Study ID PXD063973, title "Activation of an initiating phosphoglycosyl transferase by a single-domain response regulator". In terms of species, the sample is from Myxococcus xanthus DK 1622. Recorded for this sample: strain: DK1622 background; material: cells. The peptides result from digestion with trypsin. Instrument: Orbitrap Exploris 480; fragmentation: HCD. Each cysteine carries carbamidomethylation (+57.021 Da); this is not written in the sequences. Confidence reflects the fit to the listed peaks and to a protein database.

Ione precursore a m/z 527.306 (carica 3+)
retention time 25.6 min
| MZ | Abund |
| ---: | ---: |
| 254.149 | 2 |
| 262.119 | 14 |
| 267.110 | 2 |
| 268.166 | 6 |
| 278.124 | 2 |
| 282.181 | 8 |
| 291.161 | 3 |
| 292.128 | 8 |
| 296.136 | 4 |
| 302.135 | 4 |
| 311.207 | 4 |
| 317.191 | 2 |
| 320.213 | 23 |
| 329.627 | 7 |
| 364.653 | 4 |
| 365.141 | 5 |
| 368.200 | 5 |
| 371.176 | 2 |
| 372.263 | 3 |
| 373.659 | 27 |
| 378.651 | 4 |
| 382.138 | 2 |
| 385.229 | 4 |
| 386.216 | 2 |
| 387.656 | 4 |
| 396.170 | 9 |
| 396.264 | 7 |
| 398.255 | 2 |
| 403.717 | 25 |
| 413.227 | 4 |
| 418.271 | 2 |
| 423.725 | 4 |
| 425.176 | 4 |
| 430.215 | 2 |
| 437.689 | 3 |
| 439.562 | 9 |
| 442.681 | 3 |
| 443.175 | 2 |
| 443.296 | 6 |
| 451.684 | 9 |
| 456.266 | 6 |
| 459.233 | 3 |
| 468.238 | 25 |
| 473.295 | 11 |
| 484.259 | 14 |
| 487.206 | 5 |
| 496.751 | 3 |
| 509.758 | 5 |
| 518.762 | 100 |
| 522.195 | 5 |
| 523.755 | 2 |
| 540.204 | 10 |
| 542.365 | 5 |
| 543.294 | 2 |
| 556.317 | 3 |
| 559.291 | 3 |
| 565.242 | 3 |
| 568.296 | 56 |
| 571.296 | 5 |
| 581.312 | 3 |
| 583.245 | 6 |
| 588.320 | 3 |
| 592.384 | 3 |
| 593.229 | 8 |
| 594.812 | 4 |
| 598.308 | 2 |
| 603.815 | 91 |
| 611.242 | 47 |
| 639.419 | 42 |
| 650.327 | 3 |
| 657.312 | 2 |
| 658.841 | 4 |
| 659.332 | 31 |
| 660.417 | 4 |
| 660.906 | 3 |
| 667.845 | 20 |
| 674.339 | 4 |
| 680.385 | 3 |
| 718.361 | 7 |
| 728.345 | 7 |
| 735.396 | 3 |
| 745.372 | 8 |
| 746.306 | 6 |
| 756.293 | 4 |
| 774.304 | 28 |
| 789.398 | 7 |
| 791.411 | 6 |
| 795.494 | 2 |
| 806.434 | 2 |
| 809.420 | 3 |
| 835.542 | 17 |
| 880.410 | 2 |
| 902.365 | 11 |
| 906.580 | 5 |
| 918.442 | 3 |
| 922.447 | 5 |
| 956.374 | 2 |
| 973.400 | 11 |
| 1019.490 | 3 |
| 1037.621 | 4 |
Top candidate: FNPALMAPVPVAKPK
Match confidence: secure
Chemical formula: C75H122N18O17S
Monoisotopic mass: 1578.8956 Da
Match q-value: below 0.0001
Taxon: Myxococcus xanthus
Precursor neutral mass: 1578.896 Da
Matched peaks:
- b2, 262.119
- y6^2, 320.213
- y3, 372.263
- y8^2, 418.271
- b4, 430.215
- y4, 443.296
- y5, 542.365
- b5, 543.294
- y6, 639.419
- b6-NH3, 657.312
- b6, 674.339
- b7-NH3, 728.345
- b7, 745.372
- y8, 835.542
- y9, 906.580
- y10, 1037.621
Looks chimeric with: TGHEDAYQAVTEAFDAARR/4 at m/z 527.75, with b3 296.136, b4 425.176, y4 473.295, b5 540.204, y5 588.320, b6 611.242, y6 735.396, b7 774.304, y7 806.434, b8 902.365, b9 973.400